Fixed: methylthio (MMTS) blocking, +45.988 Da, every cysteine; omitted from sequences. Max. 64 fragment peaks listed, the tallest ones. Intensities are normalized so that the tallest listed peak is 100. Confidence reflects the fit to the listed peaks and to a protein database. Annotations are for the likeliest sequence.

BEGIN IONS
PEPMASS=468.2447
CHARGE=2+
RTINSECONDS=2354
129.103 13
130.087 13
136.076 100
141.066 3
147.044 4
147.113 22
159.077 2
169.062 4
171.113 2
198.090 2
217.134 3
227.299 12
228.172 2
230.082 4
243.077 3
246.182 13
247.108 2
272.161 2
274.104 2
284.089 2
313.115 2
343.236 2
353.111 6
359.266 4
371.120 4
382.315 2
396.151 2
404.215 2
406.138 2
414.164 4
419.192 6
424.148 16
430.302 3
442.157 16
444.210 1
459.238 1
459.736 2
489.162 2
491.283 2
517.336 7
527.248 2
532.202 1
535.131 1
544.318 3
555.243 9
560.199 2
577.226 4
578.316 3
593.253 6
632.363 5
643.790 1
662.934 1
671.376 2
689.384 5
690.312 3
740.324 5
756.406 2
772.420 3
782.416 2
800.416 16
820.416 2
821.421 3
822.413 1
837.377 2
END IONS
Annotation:
136.08 → Y immonium
147.11 → y1
129.10 → y1-H2O
246.18 → y2
130.09 → y1-NH3
517.34 → y5
632.36 → y6
689.38 → y7
359.27 → y3
577.23 → b6
141.07 → internal-T(-18.01)G
772.42 → y8
430.30 → y4
690.31 → b7
228.17 → y2-H2O
671.38 → y7-H2O
159.08 → internal-SA
272.16 → internal-SAL
247.11 → b2
459.74 → p-NH3^2
274.10 → internal-DSA
459.24 → p-H2O^2
Sequences that fit:
#1 YT(-18.01)GDSALVK (90%)
Chemical formula: C42H66N10O14
Monoisotopic mass: 934.4760 Da
Explained intensity: 56%
Bond coverage: 8 of 8
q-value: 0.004
Observed mass: 934.475 Da
Residues the ladder does not order: none

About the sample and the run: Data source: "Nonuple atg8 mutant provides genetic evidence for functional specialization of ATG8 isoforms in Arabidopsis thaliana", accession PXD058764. Material from Arabidopsis thaliana was analysed. Conditions of this sample: strain: Col-0; material: seedlings, 7-day-old; extract: streptavidin pull-down of biotinylated proteins, on-bead trypsin digest. Cleavage enzyme: trypsin. Measured on Orbitrap Exploris 480 (HCD).